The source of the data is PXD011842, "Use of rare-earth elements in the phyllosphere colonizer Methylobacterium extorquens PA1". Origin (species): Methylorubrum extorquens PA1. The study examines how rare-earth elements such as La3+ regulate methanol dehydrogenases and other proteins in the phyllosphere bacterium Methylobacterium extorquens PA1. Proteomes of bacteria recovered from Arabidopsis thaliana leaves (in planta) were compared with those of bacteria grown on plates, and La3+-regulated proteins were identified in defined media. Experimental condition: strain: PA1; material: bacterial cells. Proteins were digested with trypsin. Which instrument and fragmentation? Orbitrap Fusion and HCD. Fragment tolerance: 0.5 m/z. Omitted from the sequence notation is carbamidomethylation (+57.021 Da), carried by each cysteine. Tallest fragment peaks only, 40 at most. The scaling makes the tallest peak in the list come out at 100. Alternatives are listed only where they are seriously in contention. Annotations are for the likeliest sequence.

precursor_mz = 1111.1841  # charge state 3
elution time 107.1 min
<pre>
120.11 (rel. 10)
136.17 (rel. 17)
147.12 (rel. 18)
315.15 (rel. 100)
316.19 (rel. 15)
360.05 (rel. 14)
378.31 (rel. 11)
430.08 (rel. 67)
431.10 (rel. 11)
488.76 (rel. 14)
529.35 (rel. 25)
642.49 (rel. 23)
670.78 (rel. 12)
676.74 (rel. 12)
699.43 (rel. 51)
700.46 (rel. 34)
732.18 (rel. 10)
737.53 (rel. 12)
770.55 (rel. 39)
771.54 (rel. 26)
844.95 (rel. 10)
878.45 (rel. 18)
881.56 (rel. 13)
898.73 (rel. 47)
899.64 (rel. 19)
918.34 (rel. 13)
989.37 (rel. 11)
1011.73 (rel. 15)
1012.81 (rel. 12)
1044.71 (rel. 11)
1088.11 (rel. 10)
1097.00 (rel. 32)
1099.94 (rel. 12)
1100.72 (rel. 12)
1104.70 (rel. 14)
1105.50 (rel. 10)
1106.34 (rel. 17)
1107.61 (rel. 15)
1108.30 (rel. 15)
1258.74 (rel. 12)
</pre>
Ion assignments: 120.11 is imm. F, 136.17 is imm. Y, 147.12 is y1, 315.15 is y3, 430.08 is y4, 431.10 is y4+i, 529.35 is y5, 642.49 is y6, 699.43 is y7, 770.55 is y8, 881.56 is y9-NH3, 898.73 is y9, 899.64 is y9+i, 918.34 is b9-H2O, 1011.73 is y10, 1012.81 is y10+i, 1097.00 is y20²⁺
Peptide call: ITDN[Deamidated]GGETFGFNAQTEEYVDMIQAGIVDPAK - toss-up / ITDNGGETFGFN[Deamidated]AQTEEYVDMIQAGIVDPAK - long shot / ITDNGGETFGFNAQTEEYVDMIQ[Deamidated]AGIVDPAK - long shot
The fragments leave the site open.